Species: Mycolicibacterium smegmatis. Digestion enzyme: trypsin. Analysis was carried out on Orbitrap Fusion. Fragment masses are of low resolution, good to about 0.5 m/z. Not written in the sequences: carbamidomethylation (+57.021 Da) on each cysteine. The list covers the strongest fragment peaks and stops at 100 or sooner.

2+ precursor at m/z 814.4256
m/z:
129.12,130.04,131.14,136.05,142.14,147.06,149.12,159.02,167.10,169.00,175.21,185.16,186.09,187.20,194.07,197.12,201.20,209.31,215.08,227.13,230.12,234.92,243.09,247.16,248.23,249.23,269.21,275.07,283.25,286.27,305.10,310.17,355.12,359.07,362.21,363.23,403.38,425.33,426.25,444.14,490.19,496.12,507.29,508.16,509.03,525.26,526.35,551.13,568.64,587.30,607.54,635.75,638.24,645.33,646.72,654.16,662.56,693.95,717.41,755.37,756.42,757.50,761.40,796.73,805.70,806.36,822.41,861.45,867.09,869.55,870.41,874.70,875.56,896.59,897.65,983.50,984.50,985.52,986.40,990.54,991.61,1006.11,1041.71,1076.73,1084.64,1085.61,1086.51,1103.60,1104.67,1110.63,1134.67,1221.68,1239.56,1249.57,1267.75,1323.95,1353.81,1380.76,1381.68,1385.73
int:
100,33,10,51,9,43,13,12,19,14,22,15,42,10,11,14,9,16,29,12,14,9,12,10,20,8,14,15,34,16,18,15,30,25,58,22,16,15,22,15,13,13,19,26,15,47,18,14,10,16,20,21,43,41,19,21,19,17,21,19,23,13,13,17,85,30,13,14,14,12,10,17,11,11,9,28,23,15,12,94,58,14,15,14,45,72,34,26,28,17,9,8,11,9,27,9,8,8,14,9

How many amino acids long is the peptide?
Length: 15 residues.

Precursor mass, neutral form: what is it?
M = (m/z − 1.00728) × 2 = 1626.837 Da.

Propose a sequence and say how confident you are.
RGLVYQSGEIYGGTK
Match confidence: 99%

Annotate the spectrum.
129.12 -> a1, 136.05 -> imm Y, 147.06 -> y1, 186.09 -> a2, 197.12 -> b2-NH3, 230.12 -> y2-H2O, 248.23 -> y2, 305.10 -> y3, 310.17 -> b3-NH3, 362.21 -> y4, 426.25 -> b4, 507.29 -> y5-H2O, 525.26 -> y5, 526.35 -> y5 13C, 638.24 -> y6, 717.41 -> b6, 805.70 -> precursor-H2O++, 861.45 -> b8, 990.54 -> b9, 991.61 -> b9 13C, 1085.61 -> b10-H2O, 1086.51 -> b10-H2O 13C, 1103.60 -> b10, 1380.76 -> b13

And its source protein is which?
Glycine--tRNA ligase (glyS, A0R0R9), residues 15 to 29.